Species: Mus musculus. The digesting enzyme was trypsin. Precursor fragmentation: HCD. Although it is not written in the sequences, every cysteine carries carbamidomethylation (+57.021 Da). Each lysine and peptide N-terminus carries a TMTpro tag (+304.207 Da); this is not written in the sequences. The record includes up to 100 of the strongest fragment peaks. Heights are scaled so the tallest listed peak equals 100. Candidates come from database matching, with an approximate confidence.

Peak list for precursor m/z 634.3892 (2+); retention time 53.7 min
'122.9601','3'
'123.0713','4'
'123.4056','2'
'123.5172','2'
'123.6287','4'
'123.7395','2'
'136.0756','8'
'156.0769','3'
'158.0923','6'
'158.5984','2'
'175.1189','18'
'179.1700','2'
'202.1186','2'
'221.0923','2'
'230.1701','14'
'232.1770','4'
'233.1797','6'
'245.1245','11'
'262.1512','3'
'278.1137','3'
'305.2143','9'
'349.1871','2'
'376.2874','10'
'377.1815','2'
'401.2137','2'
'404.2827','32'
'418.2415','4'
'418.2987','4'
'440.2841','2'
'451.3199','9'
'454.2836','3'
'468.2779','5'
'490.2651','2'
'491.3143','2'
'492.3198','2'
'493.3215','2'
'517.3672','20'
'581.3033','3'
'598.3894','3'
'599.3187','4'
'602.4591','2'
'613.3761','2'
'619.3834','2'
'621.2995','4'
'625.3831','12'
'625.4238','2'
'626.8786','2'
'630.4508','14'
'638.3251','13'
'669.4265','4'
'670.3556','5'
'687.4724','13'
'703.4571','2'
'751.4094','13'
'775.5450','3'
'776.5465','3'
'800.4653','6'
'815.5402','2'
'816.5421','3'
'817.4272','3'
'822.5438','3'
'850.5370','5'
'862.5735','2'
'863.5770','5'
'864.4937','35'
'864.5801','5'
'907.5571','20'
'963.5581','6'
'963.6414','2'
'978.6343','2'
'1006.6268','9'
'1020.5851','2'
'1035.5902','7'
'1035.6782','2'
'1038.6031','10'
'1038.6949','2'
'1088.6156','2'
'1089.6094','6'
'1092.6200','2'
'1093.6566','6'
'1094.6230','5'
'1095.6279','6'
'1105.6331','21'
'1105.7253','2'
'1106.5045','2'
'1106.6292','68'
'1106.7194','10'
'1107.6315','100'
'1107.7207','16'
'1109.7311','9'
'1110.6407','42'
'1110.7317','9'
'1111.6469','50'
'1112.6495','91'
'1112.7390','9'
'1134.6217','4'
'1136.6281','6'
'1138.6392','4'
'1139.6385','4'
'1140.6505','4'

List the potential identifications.
VLIGYGVSR
Est. probability: 99%

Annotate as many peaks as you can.
864.4937 [y8+] | 404.2827 [b1+] | 907.5571 [b6+] | 517.3672 [b2+] | 175.1189 [y1+] | 630.4508 [b3+] | 638.3251 [y6+] | 751.4094 [y7+] | 687.4724 [b4+] | 625.3831 [precursor-H2O++] | 245.1245 [y2-NH3+] | 376.2874 [a1+] | 305.2143 [cleaved tag] | 1006.6268 [b7+] | 136.0756 [immonium Y] | 158.0923 [y1-NH3+] | 1093.6566 [b8+] | 850.5370 [b5+] | 621.2995 [y6-NH3+] | 418.2415 [y4+] | 581.3033 [y5+] | 262.1512 [y2+] | 278.1137 [int. GYG] | 822.5438 [a5+] | 377.1815 [int. GYGV] | 978.6343 [a7+] | 602.4591 [a3+] | 401.2137 [y4-NH3+]

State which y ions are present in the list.
y1, y2, y4, y5, y6, y7 and y8.

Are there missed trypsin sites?
It has none.